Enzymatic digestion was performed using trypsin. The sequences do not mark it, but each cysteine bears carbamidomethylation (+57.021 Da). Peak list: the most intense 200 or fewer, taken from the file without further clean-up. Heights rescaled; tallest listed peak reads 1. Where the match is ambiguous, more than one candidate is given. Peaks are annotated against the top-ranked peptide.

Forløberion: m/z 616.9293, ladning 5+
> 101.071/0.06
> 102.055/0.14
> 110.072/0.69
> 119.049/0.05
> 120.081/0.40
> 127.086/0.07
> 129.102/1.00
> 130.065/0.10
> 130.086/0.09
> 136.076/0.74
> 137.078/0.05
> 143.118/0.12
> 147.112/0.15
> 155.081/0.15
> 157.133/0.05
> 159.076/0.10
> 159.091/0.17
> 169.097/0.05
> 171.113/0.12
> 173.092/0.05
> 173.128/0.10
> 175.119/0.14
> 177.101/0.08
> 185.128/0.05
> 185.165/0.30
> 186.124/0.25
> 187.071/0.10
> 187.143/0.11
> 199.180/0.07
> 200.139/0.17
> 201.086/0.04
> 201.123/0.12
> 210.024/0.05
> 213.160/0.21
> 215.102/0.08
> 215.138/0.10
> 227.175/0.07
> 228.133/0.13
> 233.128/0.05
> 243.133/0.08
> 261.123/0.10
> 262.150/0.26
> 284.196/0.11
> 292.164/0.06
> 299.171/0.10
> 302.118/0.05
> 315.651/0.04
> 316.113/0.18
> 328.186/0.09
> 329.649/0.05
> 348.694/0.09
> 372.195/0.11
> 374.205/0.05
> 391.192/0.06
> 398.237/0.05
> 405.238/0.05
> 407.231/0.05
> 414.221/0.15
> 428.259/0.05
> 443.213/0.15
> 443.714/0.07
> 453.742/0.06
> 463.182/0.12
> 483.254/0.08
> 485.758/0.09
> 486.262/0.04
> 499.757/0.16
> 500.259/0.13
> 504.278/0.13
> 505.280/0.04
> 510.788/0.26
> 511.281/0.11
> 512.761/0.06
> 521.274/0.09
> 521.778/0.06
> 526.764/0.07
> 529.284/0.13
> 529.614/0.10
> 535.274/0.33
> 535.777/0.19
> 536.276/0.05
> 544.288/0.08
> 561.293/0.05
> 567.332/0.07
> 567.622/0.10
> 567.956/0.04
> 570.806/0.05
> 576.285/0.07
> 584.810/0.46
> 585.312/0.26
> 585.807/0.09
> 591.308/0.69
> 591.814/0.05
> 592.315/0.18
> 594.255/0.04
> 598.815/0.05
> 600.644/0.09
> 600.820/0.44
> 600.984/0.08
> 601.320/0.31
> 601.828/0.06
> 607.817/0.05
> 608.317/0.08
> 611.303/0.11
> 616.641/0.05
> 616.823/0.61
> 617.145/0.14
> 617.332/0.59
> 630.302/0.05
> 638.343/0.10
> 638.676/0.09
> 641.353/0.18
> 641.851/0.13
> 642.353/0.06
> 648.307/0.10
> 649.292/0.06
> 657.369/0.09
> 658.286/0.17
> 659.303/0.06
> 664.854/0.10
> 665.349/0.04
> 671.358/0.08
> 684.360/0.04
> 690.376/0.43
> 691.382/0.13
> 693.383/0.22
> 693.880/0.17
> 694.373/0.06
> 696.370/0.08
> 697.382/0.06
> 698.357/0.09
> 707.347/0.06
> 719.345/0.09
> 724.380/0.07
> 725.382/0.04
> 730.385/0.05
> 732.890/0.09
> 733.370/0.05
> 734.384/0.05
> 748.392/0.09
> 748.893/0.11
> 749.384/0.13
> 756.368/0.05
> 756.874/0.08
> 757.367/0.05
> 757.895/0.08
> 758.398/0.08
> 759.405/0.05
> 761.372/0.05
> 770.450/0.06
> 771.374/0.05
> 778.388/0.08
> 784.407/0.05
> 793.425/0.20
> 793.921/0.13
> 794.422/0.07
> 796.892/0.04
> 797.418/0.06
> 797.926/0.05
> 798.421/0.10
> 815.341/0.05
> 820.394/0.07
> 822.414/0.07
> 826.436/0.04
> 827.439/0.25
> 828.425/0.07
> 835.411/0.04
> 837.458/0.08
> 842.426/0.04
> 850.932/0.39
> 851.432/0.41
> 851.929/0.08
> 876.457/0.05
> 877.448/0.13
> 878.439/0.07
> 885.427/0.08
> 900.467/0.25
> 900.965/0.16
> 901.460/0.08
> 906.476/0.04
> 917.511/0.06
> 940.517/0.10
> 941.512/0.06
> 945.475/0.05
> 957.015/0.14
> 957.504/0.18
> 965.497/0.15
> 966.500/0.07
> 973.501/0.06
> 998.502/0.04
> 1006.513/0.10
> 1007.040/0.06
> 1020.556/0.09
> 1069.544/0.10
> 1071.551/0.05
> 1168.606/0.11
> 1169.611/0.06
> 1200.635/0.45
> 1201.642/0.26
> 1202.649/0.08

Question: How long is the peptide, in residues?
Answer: 27 residues.

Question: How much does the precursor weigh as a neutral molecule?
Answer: M = (m/z − 1.00728) × 5 = 3079.610 Da.

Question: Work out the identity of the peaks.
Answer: 175.119: y1 +R | 262.150: y2 +S | 391.192: y3 +E | 504.278: y4 +L | 591.308: y5 +S | 690.376: y6 +V | 827.439: y7 +H | 414.221: y7²⁺ | 940.517: y8 +L | 1200.635: y10 +PY | 600.820: y10²⁺ | 693.383: y12²⁺ +GK | 757.895: y13²⁺ +E | 793.425: y14²⁺ +A | 529.284: y14³⁺ | 850.932: y15²⁺ +D | 567.622: y15³⁺ | 900.467: y16²⁺ +V | 600.644: y16³⁺ | 957.015: y17²⁺ +L | 638.343: y17³⁺ | 671.358: y18³⁺ +V | 292.164: b2 +YK | 261.123: b4²⁺ +ND | 658.286: b5 +H | 329.649: b5²⁺ | 771.374: b6 +I | 885.427: b7 +N | 443.213: b7²⁺ | 998.502: b8 +L | 499.757: b8²⁺ | 1069.544: b9 +A | 535.274: b9²⁺ | 1168.606: b10 +V | 584.810: b10²⁺ | 641.353: b11²⁺ +L | 748.392: b13²⁺ +VD | 748.893: y13-H2O²⁺ | 749.384: y13-NH3²⁺ | 784.407: y14-H2O²⁺ | 842.426: y15-NH3²⁺ | 526.764: b9-NH3²⁺ | 576.285: b10-NH3²⁺ | 630.302: a5 | 143.118: internal AV-CO | 157.133: internal LA-CO | 159.076: internal DA-CO | 171.113: internal AV | 173.092: internal AE-CO | 173.128: internal SL-CO | 185.128: internal LA | 185.165: internal VL-CO | 186.124: internal GK | 187.071: internal DA | 200.139: internal IN-CO | 201.086: internal AE | 201.123: internal SL | 213.160: internal VL | 215.102: internal VD | 215.138: internal LE-CO | 228.133: internal IN | 243.133: internal LE | 284.196: internal LAV | 299.171: internal NLA | 316.113: internal DAE | 328.186: internal LVD | 374.205: internal PYL | 398.237: internal NLAV | 102.055: Imm-E | 110.072: Imm-H | 136.076: Imm-Y | 137.078: Imm-Y M+1 | 443.714: b7²⁺ M+1 | 500.259: b8²⁺ M+1 | 505.280: y4 M+1 | 529.614: y14³⁺ M+1 | 535.777: b9²⁺ M+1 | 536.276: b9²⁺ M+2 | 567.956: y15³⁺ M+1 | 585.312: b10²⁺ M+1 | 592.315: y5 M+1 | 600.984: y16³⁺ M+1 | 601.320: y10²⁺ M+1 | 638.676: y17³⁺ M+1 | 641.851: b11²⁺ M+1 | 642.353: b11²⁺ M+2 | 691.382: y6 M+1 | 693.880: y12²⁺ M+1 | 758.398: y13²⁺ M+1 | 793.921: y14²⁺ M+1 | 794.422: y14²⁺ M+2 | 851.432: y15²⁺ M+1 | 851.929: y15²⁺ M+2 | 900.965: y16²⁺ M+1 | 901.460: y16²⁺ M+2 | 1169.611: b10 M+1 | 1201.642: y10 M+1 | 1202.649: y10 M+2

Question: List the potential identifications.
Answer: {"YKNDHINLAVLVDAEGKPYLHVSLESR": "firm, 99%"}